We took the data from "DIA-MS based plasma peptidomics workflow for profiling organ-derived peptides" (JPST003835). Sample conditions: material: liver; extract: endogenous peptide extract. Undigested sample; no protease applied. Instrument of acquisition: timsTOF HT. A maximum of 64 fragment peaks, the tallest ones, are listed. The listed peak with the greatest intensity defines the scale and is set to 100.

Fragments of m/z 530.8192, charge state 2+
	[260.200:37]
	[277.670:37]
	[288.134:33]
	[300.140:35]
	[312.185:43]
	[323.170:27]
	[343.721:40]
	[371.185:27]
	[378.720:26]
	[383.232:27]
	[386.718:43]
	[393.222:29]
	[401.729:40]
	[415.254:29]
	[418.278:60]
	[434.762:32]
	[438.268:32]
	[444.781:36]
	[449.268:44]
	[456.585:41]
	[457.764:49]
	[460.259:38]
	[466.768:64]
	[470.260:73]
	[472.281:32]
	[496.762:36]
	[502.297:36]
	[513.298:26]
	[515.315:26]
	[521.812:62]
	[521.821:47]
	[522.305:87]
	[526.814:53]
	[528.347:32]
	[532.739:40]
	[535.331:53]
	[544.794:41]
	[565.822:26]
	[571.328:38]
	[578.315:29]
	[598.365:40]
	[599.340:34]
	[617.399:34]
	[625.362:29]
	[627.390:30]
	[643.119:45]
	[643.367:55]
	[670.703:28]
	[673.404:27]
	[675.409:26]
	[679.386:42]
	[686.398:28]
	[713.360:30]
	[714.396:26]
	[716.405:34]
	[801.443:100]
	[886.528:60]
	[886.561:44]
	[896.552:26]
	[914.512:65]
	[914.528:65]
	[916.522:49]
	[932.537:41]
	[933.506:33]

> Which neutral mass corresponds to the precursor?
Evaluating 2 × (m/z − 1.00728) gives 1059.624 Da.

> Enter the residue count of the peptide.
9 residues.

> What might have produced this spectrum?
TWRKAASLK
How sure: 0.95

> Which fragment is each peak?
ion	m/z
y2+	260.200
b2+	288.134
b8++	457.764
y5-NH3+	472.281
parent-H2O++	521.812
parent-NH3++	522.305
y6+	617.399
b5-H2O+	625.362
b5+	643.367
b6+	714.396
b7+	801.443
a8+	886.528
b8+	914.528

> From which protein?
Large ribosomal subunit protein uL4 (Rpl4, Q9D8E6), residues 266 to 274.

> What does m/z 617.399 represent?
You are looking at y6+ at m/z 617.399, which corresponds to the last 6 residues (KAASLK), charge 1+.